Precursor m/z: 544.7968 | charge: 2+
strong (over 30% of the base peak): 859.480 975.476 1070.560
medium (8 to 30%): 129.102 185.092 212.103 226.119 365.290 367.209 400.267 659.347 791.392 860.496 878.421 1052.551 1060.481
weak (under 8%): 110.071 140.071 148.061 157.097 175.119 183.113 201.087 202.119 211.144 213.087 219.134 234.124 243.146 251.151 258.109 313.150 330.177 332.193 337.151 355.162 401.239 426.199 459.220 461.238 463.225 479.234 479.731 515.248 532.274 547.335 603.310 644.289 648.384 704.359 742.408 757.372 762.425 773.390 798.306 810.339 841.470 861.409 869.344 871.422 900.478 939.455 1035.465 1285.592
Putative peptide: QTPNTFPKR 99%
Modified residues: none
Molecular formula: C48H77N15O14
Monoisotopic mass: 1087.5774 Da
Share of listed intensity explained: 26%
Backbone bonds with an ion: 6 of 8
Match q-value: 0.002
Organism: Homo sapiens
Peak assignments: {"y1": 175.119, "a2": 202.119, "b2-H2O": 212.103, "b2-NH3": 213.087, "int. TPN": 313.150, "y3": 400.267, "y4": 547.335, "y5": 648.384, "y6": 762.425, "y7-H2O": 841.470, "y7": 859.480}

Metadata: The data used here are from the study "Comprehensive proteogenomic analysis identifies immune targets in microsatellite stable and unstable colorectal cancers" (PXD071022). Organism(s): Homo sapiens. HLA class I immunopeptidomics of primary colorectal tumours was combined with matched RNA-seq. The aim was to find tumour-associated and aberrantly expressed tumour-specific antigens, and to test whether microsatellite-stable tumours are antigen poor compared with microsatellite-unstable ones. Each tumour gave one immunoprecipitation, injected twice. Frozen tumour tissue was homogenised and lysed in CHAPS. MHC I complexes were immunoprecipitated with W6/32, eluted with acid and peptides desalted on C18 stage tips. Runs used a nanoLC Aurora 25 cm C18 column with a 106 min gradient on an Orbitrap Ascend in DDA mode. Recorded for this sample: material: primary tumor tissue (colon); clinical group: colorectal adenocarcinoma; extract: HLA class I peptides (W6/32 immunoprecipitation). Digestion enzyme: none used. The data come from Orbitrap Ascend.